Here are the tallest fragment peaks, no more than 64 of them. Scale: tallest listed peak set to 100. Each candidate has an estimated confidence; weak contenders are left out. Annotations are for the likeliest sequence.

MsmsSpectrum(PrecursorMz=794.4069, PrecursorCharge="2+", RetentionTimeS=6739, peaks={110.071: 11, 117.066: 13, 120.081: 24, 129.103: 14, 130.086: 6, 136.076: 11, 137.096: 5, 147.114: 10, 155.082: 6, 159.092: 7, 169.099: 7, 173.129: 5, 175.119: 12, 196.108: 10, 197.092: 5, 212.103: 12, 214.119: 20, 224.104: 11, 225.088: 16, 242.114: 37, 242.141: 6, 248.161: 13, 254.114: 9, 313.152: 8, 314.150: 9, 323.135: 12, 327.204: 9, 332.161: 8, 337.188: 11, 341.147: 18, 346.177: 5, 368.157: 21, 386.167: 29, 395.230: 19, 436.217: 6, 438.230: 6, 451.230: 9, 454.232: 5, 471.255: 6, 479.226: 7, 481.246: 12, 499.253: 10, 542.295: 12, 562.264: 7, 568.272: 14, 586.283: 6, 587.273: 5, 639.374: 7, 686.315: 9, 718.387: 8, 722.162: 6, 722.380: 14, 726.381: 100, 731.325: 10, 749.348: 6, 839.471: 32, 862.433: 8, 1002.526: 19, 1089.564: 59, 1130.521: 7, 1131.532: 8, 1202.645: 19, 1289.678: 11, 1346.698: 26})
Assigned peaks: 147.114 y1 +K, 248.161 y2 +T, 395.230 y3 +F, 542.295 y4 +F, 726.381 y6 +PS, 839.471 y7 +L, 1002.526 y8 +Y, 1089.564 y9 +S, 1202.645 y10 +I, 1289.678 y11 +S, 1346.698 y12 +G, 722.380 y13²⁺ +P, 242.114 b2 +[+57.0215]-SP, 386.167 b4 +GS, 499.253 b5 +I, 586.283 b6 +S, 749.348 b7 +Y, 862.433 b8 +L, 129.103 y1-H2O, 130.086 y1-NH3, 224.104 b2-H2O, 368.157 b4-H2O, 481.246 b5-H2O, 568.272 b6-H2O, 117.066 a1, 214.119 a2, 471.255 a5, 155.082 internal PG, 314.150 internal PSF-H2O, 332.161 internal PSF, 479.226 internal PSFF, 120.081 F immonium, 136.076 Y immonium
Interpretation: [+57.0215]-SPGSISYLPSFFTK
Estimated probability: 80%
Other candidates: none close
Neutral mass: 1586.799 Da

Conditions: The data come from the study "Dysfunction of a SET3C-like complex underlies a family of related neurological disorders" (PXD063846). Species sampled: Mus musculus. Sample conditions: strain: Flp-In T-REx 293; material: cells; genotype: TBLR1 knockout; treatment: bait: wild-type TBLR1-mCherry. Protease for the digest: trypsin. Ions fragmented via HCD.